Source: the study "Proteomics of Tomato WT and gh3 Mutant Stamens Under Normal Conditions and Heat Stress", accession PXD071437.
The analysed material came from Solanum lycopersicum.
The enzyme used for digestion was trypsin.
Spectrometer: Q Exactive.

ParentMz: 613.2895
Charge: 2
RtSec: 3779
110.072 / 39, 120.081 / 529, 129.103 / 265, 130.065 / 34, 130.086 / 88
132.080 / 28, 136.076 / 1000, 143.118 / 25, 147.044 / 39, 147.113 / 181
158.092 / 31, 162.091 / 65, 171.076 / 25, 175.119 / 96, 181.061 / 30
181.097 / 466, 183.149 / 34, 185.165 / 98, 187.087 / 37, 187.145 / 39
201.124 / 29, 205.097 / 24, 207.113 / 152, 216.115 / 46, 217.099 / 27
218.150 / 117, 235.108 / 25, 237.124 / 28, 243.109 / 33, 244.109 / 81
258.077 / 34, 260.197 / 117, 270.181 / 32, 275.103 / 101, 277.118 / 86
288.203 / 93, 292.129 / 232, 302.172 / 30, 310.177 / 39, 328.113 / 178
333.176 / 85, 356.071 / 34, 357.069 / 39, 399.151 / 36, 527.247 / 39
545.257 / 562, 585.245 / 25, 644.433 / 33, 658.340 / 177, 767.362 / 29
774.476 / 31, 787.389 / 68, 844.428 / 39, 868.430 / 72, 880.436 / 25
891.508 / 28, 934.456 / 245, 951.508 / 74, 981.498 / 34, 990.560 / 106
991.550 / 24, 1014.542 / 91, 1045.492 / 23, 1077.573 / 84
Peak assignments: 136.076 = Y immonium, 545.257 = y5, 120.081 = F immonium, 129.103 = y1-H2O, 934.456 = y8, 292.129 = b2, 147.113 = y1, 328.113 = int PDD, 658.340 = y6, 218.150 = y2, 275.103 = b2-NH3, 130.086 = y1-NH3, 277.118 = int FE, 333.176 = y3, 787.389 = y7, 527.247 = y5-H2O, 399.151 = int PDDA, 201.124 = y2-NH3, 1045.492 = y9-NH3
Interpretation: YQFELPDDAK (confidence 99%)
Modified residues: none
Chemical formula: C56H80N12O19
Calculated mass: 1224.5663 Da
Mass error: -1.5 ppm
Cleavages seen: 7 of 9
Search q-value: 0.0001
Protein match: Clustered mitochondria protein homolog (A0A3Q7EIR1)
Location: 986-995
Species: Solanum lycopersicum
Observed mass: 1224.564 Da